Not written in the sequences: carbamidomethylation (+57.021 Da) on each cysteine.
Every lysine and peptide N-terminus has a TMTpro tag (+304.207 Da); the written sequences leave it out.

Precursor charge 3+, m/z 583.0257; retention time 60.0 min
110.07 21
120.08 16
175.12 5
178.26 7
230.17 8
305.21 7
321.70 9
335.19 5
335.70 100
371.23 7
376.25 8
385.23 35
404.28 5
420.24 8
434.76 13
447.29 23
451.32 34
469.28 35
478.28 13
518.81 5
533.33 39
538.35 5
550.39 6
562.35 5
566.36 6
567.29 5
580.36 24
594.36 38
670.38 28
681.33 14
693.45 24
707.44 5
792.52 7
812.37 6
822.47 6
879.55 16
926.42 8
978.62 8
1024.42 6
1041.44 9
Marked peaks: 451.32 [y1]; 580.36 [y2]; 693.45 [y3]; 792.52 [y4]; 879.55 [y5]; 978.62 [y6]; 404.28 [b1]; 533.33 [b2]; 670.38 [b3]; 335.70 [b3^2+]; 385.23 [b4^2+]; 434.76 [b5^2+]; 478.28 [b6^2+]; 562.35 [y2-H2O]; 469.28 [b6-H2O^2+]; 518.81 [b7-H2O^2+]; 110.07 [imm. H]; 305.21 [intact tag]
Rank 1: VEHVVSVLEK
P(correct): 99%
Not ruled out: none close
Chemical formula: C67[13C]14H137N15[15N]4O22; Theoretical neutral mass: 1746.0537 Da; Explained intensity: 66%; Backbone bonds with an ion: 9 of 9; From protein: UDP-glucose:glycoprotein glucosyltransferase 1 (Uggt1, Q6P5E4); Residues: 586-595; Protein's organism: Mus musculus; Neutral mass: 1746.055 Da; Order not fixed by the main ion series: none
Likely interfering peptide: AAFIDNMNQYTR, charge 3, m/z 583.30; its peaks: 175.12 [y1]; 447.29 [b2]; 567.29 [y4]; 594.36 [b3]; 681.33 [y5]; 707.44 [b4]; 812.37 [y6]; 822.47 [b5]; 926.42 [y7]; 1041.44 [y8]

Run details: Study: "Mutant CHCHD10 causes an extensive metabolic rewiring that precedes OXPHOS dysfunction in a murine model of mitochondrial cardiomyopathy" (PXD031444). The material is from Mus musculus. Conditions of this sample: material: heart. The digest was prepared with trypsin. MS2 spectra: HCD, acquired on Orbitrap Fusion Lumos.